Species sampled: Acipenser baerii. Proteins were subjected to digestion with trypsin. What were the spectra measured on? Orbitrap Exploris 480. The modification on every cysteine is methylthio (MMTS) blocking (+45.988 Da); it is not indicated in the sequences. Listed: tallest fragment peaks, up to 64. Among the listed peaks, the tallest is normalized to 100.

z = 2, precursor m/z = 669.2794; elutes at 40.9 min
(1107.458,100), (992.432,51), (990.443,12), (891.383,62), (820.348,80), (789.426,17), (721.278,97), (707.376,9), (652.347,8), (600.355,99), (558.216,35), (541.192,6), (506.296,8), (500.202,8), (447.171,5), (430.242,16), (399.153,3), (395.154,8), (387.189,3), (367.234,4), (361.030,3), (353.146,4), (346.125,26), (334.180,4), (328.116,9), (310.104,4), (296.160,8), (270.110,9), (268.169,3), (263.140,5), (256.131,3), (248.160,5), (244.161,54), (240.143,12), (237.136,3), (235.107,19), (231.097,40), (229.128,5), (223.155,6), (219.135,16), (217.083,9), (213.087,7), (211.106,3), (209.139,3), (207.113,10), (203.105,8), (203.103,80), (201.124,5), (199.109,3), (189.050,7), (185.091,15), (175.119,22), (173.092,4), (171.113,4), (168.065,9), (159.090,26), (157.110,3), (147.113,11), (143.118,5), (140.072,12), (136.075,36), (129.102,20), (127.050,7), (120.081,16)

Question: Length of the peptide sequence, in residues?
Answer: Number of residues: 11.

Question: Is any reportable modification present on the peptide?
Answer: No.

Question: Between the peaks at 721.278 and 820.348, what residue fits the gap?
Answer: Subtraction gives 99.070, which matches the residue mass of valine (V) (99.068).

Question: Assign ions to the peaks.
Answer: [(175.119, "y1 +R"), (395.154, "y3 +CA"), (558.216, "y4 +Y"), (721.278, "y5 +Y"), (820.348, "y6 +V"), (891.383, "y7 +A"), (992.432, "y8 +T"), (1107.458, "y9 +D"), (231.097, "b2 +TE"), (346.125, "b3 +D"), (447.171, "b4 +T"), (157.110, "y1-18"), (229.128, "y2-17"), (541.192, "y4-17"), (213.087, "b2-18"), (328.116, "b3-18"), (500.202, "b5-18"), (203.103, "a2"), (143.118, "int(AV-28)"), (171.113, "int(AV)"), (173.092, "int(TA)"), (217.083, "int(DT)"), (263.140, "int(VY)"), (387.189, "int(DTAV)"), (136.075, "imm Y")]

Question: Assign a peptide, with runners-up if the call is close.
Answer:
1) TEDTAVYYCAR	99%

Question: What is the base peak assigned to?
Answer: m/z 1107.458 is identified as y9, representing the last 9 residues (DTAVYYCAR), charge 1+.

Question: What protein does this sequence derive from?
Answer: Ig-like domain-containing protein (AOXY_G31932, A0AAD8CK98, Acipenser oxyrinchus), residues 104 to 114.

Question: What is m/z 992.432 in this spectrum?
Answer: The ion at m/z 992.432 is y8, corresponding to the last 8 residues (TAVYYCAR), charge 1+.

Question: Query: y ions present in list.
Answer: y1, y3, y4, y5, y6, y7, y8 and y9.